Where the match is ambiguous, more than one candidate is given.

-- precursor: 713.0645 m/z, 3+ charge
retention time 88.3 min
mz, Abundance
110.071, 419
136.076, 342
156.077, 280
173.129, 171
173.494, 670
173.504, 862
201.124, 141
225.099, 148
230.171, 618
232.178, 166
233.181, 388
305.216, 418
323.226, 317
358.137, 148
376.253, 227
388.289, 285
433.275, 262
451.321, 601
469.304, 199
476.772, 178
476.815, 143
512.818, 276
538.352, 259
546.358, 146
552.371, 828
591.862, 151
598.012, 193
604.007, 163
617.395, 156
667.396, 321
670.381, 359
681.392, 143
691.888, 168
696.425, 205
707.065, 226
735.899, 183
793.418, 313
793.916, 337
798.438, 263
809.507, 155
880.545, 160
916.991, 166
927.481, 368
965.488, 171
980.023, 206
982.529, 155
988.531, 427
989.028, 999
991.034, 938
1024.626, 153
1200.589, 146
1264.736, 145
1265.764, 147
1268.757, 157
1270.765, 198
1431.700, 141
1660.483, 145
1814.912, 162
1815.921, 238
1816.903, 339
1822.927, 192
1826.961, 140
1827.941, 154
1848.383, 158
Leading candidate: (+304.21)-AK(+304.21)ESWEMDTK(+304.21) (99%)
Modified residues: a TMTpro tag on the N-terminus, a TMTpro tag on K2 and a TMTpro tag on K10 | Calculated mass: 2136.1707 Da | Mass error: +0.5 ppm | Backbone bonds with an ion: 8 of 9 | Protein: Peptidyl-prolyl cis-trans isomerase FKBP5 (Fkbp5, Q64378) | Measured neutral mass: 2136.172 Da | Order taken from the database: K2-E3
What each peak is: 305.216 = intact tag | 376.253 = b1+ | 451.321 = y1+ | 469.304 = b3++ | 512.818 = b4++ | 552.371 = y2+ | 667.396 = y3+ | 670.381 = b6++ | 707.065 = p-H2O+++ | 735.899 = b7++ | 793.418 = b8++ | 793.916 = b8++ isotope | 798.438 = y4+ | 927.481 = y5+ | 1024.626 = b4+ | 1200.589 = y7+

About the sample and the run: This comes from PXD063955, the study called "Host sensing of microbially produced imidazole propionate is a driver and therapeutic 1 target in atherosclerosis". Sample: Mus musculus. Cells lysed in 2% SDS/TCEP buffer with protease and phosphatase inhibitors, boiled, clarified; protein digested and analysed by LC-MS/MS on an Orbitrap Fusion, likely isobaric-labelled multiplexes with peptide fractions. Enzyme: trypsin. Peptides were fragmented with HCD and the spectra were recorded on Orbitrap Fusion.